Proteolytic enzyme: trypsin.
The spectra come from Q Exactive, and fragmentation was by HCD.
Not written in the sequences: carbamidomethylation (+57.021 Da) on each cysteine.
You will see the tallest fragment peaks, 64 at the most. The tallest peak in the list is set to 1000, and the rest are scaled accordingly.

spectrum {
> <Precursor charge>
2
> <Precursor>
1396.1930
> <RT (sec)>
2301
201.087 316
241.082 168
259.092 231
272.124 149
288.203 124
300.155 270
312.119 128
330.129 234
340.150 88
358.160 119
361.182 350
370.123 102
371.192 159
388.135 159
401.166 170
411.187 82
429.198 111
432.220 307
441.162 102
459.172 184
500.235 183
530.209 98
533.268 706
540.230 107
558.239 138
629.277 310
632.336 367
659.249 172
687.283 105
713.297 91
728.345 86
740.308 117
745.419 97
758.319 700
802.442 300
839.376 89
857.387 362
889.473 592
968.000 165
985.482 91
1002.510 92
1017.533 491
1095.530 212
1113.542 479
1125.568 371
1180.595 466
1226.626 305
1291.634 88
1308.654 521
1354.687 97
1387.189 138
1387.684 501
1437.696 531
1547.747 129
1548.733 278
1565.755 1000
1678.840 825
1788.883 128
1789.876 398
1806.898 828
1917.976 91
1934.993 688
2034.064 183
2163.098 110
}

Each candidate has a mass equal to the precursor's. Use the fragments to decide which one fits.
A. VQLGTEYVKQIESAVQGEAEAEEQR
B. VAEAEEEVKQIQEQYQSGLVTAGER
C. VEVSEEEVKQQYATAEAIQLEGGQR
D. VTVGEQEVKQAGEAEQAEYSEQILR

The answer is B.

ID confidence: confident
Fragment matches: 201.087 [internal-AE] | 241.082 [internal-EE-H2O] | 259.092 [internal-EE] | 272.124 [internal-AEA] | 300.155 [b3] | 312.119 [internal-EAE-H2O] | 330.129 [internal-EAE] | 340.150 [internal-EEV-H2O] | 358.160 [internal-EEV] | 361.182 [y3] | 370.123 [internal-EEE-H2O] | 371.192 [b4] | 388.135 [internal-EEE] | 401.166 [internal-AEAE] | 432.220 [y4] | 459.172 [internal-EAEE] | 500.235 [b5] | 533.268 [y5] | 629.277 [b6] | 632.336 [y6] | 740.308 [b7-H2O] | 745.419 [y7] | 758.319 [b7] | 802.442 [y8] | 839.376 [b8-H2O] | 857.387 [b8] | 889.473 [y9] | 968.000 [y17^2] | 985.482 [b9] | 1017.533 [y10] | 1095.530 [b10-H2O] | 1113.542 [b10] | 1180.595 [y11] | 1226.626 [b11] | 1291.634 [y12-NH3] | 1308.654 [y12] | 1354.687 [b12] | 1387.189 [precursor-H2O^2] | 1387.684 [precursor-NH3^2] | 1437.696 [y13] | 1547.747 [y14-H2O] | 1548.733 [y14-NH3] | 1565.755 [y14] | 1678.840 [y15] | 1788.883 [y16-H2O] | 1789.876 [y16-NH3] | 1806.898 [y16] | 1917.976 [y17-NH3] | 1934.993 [y17] | 2034.064 [y18] | 2163.098 [y19]